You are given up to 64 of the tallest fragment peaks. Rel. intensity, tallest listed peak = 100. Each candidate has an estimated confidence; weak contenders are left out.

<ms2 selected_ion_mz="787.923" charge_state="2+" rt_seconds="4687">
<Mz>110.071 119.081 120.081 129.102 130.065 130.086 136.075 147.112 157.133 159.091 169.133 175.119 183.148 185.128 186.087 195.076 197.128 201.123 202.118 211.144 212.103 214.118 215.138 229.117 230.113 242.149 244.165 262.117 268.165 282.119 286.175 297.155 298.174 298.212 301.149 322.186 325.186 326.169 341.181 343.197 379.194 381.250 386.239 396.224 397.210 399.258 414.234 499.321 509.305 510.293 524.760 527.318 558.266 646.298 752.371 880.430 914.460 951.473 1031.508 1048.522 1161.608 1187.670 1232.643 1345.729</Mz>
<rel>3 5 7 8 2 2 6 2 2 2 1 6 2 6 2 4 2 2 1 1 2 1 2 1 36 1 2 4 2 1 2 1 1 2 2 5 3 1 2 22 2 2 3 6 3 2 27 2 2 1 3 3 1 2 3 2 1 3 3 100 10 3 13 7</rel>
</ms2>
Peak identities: 175.119 is y1 +R | 322.186 is y2 +F | 752.371 is y6 | 880.430 is y7 +Q | 951.473 is y8 +A | 1048.522 is y9 +P | 524.760 is y9²⁺ | 1161.608 is y10 +I | 1232.643 is y11 +A | 1345.729 is y12 +I | 230.113 is b2 +TQ | 343.197 is b3 +I | 414.234 is b4 +A | 527.318 is b5 +I | 212.103 is b2-H2O | 325.186 is b3-H2O | 326.169 is b3-NH3 | 396.224 is b4-H2O | 397.210 is b4-NH3 | 509.305 is b5-H2O | 510.293 is b5-NH3 | 202.118 is a2 | 386.239 is a4 | 499.321 is a5 | 157.133 is int IA-CO | 183.148 is int IP-CO | 185.128 is int IA | 186.087 is int QG | 211.144 is int IP | 242.149 is int QI | 297.155 is int PAQ | 298.212 is int IAI | 120.081 is immonium F
Peptide matches:
1) TQIAIPAQGMIEFR [99%]
PTMs: none | Chemical formula: C70H115N19O20S | Calculated mass: 1573.8286 Da | Bonds covered: 9 of 13 | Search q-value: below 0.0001 | Source protein: Transcriptional activator protein Pur-beta (100117729, A0A7M7H5A8) | Position in protein: 159-172 | Neutral mass: 1573.831 Da

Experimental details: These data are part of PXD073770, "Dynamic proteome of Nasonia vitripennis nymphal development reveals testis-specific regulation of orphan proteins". Material from Nasonia vitripennis was analysed. Proteolysis: trypsin. Instrument | Q Exactive HF.